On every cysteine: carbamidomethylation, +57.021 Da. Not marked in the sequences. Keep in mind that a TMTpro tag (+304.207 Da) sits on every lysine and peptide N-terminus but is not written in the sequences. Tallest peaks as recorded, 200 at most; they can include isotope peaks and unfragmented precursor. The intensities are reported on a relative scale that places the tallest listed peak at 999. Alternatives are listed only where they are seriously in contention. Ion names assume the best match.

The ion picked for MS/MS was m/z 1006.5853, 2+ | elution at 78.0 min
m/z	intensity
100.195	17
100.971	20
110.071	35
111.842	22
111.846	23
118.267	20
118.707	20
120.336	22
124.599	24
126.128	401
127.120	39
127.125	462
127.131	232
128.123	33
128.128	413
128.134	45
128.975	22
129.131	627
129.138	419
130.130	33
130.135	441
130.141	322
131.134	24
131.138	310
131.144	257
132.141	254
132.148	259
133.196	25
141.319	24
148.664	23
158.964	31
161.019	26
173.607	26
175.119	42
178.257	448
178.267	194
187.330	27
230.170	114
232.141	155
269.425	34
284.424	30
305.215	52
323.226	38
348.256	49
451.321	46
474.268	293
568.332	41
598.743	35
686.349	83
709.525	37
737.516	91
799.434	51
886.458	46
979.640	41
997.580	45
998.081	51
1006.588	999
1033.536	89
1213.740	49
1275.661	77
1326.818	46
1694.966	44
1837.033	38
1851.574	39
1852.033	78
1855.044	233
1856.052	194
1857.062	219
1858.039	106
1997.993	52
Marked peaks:
  126.128 reporter
  127.120 reporter
  127.125 reporter
  127.131 reporter
  128.123 reporter
  128.128 reporter
  128.134 reporter
  129.131 reporter
  129.138 reporter
  130.130 reporter
  130.135 reporter
  130.141 reporter
  131.134 reporter
  131.138 reporter
  131.144 reporter
  132.141 reporter
  132.148 reporter
  175.119 y1
  232.141 y2
  305.215 tag ion
  474.268 y4
  686.349 y6
  709.525 a1
  737.516 b1
  799.434 y7
  886.458 y8
  979.640 b3
  997.580 precursor-H2O 2+
  998.081 precursor-H2O 2+ M+1
  1006.588 precursor 2+
  1033.536 y9
  1213.740 b5
  1275.661 y11
  1326.818 b6
Candidates: {"KIEFSLPDLEGR": "almost certain"}
Modifications: only the fixed ones
Calculated monoisotopic mass: 2011.1599 Da
Explained intensity: 74%
Protein match: 26S proteasome regulatory subunit 7 (Psmc2, P46471)
Species: Mus musculus
Residues the ladder does not order: I2-E3, P7-D8, L9-E10

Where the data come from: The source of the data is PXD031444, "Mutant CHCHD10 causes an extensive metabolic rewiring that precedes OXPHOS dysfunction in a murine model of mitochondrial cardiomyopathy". In terms of species, the sample is from Mus musculus. Sample details: material: heart. The peptides come from proteins digested with trypsin. Spectra were recorded on Orbitrap Fusion Lumos using HCD fragmentation.